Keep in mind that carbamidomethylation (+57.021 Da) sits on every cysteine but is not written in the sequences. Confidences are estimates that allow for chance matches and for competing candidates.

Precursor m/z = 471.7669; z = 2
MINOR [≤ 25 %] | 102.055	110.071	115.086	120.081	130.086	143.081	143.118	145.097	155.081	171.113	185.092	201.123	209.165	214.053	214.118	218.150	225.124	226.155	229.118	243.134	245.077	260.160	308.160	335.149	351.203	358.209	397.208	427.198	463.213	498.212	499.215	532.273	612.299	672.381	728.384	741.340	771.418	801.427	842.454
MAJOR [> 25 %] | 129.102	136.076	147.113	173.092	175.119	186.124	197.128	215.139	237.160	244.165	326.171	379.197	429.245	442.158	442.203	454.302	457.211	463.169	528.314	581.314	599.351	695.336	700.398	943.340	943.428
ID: ELTAVANPK, probability 0.99
Modifications: none; Theoretical neutral mass: 941.5182 Da; Observed mass: 941.519 Da
Peak identities: {"102.055": "a1", "129.102": "y1-H2O", "130.086": "y1-NH3", "147.113": "y1", "215.139": "a2", "225.124": "b2-H2O", "226.155": "y2-H2O", "243.134": "b2", "244.165": "y2", "326.171": "b3-H2O", "358.209": "y3", "397.208": "b4-H2O", "429.245": "y4", "528.314": "y5", "599.351": "y6", "700.398": "y7"}

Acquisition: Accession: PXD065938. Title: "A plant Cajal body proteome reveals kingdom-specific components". Derived from Nicotiana benthamiana. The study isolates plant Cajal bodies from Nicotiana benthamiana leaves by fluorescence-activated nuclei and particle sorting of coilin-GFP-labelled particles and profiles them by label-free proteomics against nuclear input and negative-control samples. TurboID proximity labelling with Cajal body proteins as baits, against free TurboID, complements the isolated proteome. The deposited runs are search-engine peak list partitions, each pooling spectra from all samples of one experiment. Experimental condition: material: leaf nuclear fractions and isolated Cajal bodies; extract: fluorescence-activated sorted nuclei and particles, crosslink reversed; method: label-free, Orbitrap Exploris 480, top20 HCD; pooled peak list. Proteolytic enzyme: trypsin. Fragments with a clear isotope pattern were recalculated as singly charged ions.